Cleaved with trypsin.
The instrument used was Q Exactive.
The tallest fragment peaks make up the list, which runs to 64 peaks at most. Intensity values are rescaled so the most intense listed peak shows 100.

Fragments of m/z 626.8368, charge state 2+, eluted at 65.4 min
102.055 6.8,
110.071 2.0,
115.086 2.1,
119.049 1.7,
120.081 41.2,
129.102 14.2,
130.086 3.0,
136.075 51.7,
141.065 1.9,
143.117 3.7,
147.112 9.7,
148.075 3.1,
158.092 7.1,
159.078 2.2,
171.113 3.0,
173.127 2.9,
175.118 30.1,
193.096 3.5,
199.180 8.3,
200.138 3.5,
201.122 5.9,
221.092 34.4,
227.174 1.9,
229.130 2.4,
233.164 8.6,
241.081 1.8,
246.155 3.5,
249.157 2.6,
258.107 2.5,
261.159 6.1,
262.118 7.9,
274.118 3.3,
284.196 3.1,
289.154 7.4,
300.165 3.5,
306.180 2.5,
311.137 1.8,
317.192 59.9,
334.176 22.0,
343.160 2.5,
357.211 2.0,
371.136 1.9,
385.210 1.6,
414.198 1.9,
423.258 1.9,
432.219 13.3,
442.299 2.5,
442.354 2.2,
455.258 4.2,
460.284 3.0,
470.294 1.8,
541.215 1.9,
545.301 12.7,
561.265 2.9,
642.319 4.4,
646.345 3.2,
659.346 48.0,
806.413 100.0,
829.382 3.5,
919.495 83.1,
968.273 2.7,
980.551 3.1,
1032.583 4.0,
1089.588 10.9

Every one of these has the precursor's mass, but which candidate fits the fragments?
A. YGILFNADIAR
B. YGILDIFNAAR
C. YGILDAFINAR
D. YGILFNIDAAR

It is D, YGILFNIDAAR. The counts of b and y ions that match are 10 for A, 10 for B, 9 for C and 12 for D.

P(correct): 0.99
Assignments: Imm-F at 120.081, Imm-Y at 136.075, internal GI-CO at 143.117, y1-NH3 at 158.092, internal GI at 171.113, y1 at 175.118, a2 at 193.096, internal IL-CO at 199.180, b2 at 221.092, internal IL at 227.174, y2-NH3 at 229.130, internal LF-CO at 233.164, y2 at 246.155, internal DAA at 258.107, internal LF at 261.159, internal FN at 262.118, internal GIL at 284.196, y3-NH3 at 300.165, a3 at 306.180, y3 at 317.192, b3 at 334.176, internal NID at 343.160, internal NIDA at 414.198, y4 at 432.219, y5 at 545.301, y6-NH3 at 642.319, y6 at 659.346, y7 at 806.413, y8 at 919.495, y9 at 1032.583, y10 at 1089.588